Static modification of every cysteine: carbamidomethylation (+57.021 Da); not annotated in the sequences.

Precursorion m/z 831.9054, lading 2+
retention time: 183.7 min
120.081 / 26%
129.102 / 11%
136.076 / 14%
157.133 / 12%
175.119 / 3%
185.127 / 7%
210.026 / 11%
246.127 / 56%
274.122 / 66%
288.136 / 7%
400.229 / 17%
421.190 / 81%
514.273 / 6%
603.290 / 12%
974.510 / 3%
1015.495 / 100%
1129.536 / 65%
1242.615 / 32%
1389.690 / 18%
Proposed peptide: CLFINPEQFNPAGR (firm)
Modifications: only the fixed ones; Calculated mass: 1661.7984 Da; Precursor error: -1.3 ppm; Explained intensity: 86%; Backbone bonds with an ion: 7 of 13; Precursor neutral mass: 1661.796 Da
Fragment annotation: y1 at 175.119, y4 at 400.229, y5 at 514.273, y9 at 1015.495, y10 at 1129.536, y11 at 1242.615, y12 at 1389.690, b2 at 274.122, b3 at 421.190, a2 at 246.127, imm. F at 120.081

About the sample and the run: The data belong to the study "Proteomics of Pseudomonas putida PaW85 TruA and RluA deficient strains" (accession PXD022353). The analysed material came from Pseudomonas putida KT2440. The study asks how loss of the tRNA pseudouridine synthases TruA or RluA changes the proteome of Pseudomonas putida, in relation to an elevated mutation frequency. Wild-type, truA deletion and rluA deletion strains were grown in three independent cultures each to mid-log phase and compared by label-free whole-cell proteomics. Conditions of this sample: strain: PaW85 (KT2440 isogenic); material: whole cells; genotype: rluA deletion; medium: M9 glucose + casamino acids; time: mid-log phase. The protease used was trypsin. Instrument for these spectra: LTQ Orbitrap XL.